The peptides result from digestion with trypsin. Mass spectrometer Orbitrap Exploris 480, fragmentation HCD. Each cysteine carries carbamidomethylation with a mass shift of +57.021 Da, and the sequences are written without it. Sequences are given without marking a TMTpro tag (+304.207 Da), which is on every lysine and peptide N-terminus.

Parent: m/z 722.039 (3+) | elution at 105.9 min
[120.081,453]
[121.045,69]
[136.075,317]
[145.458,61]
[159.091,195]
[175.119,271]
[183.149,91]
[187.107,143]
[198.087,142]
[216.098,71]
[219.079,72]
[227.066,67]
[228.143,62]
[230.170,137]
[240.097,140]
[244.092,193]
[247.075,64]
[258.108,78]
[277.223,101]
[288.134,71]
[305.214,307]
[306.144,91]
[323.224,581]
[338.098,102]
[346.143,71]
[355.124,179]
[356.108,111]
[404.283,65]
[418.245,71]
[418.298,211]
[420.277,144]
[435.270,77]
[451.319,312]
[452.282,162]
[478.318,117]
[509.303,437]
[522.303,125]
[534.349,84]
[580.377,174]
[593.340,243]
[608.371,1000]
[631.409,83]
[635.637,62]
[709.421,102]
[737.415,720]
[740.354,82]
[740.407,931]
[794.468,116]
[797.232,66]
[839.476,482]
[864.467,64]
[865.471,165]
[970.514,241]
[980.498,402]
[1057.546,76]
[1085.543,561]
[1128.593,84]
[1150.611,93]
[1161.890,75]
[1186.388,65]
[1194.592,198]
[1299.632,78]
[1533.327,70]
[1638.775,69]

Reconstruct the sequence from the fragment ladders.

The precursor ion at m/z 722.039 carries charge 3+, so its neutral mass is 2163.095 Da.

The y ladder begins at 19.018 (water plus a proton) and is read from the C-terminus:
y1 175.119: +156.101 = R
y3 435.270: +260.151 = perhaps F + L/I (order unknown)
y4 522.303: +87.033 = S
y5 593.340: +71.037 = A
y6 740.407: +147.067 = F
y7 839.476: +99.069 = V
y8 970.514: +131.038 = M
y9 1085.543: +115.029 = D
y11 1299.632: +214.089 = perhaps D + V (order unknown)
The last y ion falls 864.47 short of MH+, which corresponds to a gap, not read here

Start at 1.007 (a proton) and follow the b series from the N-terminus:
b1 452.282: +451.275 = F with the terminal +304.21
b2 509.303: +57.021 = G
b3 608.371: +99.068 = V
b4 737.415: +129.044 = E
b5 865.471: +128.056 = Q
b6 980.498: +115.027 = D
b8 1194.592: +214.094 = perhaps D + V (order unknown)

Given the precursor mass, the b ion at 980.498 and the y ion at 1085.543 break bonds that are 99.07 apart: V

The steps fix FGVEQDVDMVFAS(260.151 Da)R, where a mass stands for residues that they leave open.

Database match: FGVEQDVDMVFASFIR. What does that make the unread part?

Gap 260.151 -> FI (260.152)
Calculated mass 2163.100 Da; observed 2163.095 Da.

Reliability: 0.99
Fragment assignments:
y1 +R 175.119
y3 +FI 435.270
y4 +S 522.303
y5 +A 593.340
y6 +F 740.407
y7 +V 839.476
y8 +M 970.514
y9 +D 1085.543
y11 +DV 1299.632
b1 +F 452.282
b2 +G 509.303
b3 +V 608.371
b4 +E 737.415
b5 +Q 865.471
b6 +D 980.498
b8 +VD 1194.592
y3-NH3 418.245
y14-NH3 1638.775
a3 580.377
a4 709.421
QD-CO internal 216.098
DM-CO internal 219.079
EQ-H2O internal 240.097
QD internal 244.092
DM internal 247.075
EQ internal 258.108
FAS-H2O internal 288.134
FAS internal 306.144
VDM internal 346.143
immonium F 120.081
whole tag 305.214